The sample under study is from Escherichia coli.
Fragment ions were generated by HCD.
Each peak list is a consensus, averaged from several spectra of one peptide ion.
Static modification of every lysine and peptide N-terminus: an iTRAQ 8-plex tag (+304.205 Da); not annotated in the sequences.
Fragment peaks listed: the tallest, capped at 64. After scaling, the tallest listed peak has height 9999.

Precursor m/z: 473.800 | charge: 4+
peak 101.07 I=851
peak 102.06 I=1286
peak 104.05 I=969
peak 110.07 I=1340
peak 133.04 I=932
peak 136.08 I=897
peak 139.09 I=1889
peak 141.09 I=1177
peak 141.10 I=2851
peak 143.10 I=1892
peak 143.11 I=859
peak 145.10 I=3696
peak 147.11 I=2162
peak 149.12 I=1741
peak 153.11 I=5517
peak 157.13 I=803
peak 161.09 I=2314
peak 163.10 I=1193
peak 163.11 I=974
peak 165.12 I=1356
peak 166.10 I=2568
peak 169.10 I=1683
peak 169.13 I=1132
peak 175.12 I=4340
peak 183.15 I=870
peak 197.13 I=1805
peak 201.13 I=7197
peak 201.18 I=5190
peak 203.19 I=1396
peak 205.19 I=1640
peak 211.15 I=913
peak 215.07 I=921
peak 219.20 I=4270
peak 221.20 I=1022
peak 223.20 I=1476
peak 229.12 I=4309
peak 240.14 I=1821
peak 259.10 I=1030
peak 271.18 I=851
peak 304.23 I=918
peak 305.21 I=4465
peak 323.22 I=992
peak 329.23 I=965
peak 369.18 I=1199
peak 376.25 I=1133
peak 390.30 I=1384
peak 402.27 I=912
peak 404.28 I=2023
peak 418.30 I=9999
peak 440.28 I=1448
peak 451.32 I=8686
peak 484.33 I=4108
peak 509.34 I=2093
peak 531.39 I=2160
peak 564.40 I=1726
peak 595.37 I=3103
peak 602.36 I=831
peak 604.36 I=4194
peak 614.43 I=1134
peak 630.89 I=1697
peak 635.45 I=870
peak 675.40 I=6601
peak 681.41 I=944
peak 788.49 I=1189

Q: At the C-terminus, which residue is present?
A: R (arginine).

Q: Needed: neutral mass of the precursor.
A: 1891.171 Da, i.e. (m/z − 1.00728) × 4.

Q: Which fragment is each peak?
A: y1 (175.12); y2-NH3 (271.18); whole tag (305.21); a1 (390.30); b1 (418.30); y4 (484.33); y6++ (509.34); b2 (531.39); y8++ (595.37); b3-H2O (614.43); y9++ (630.89); y10++ (681.41)

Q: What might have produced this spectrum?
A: LLTAGDTKPVLR, 99%

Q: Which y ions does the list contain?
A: y1, y4, y6, y8, y9 and y10.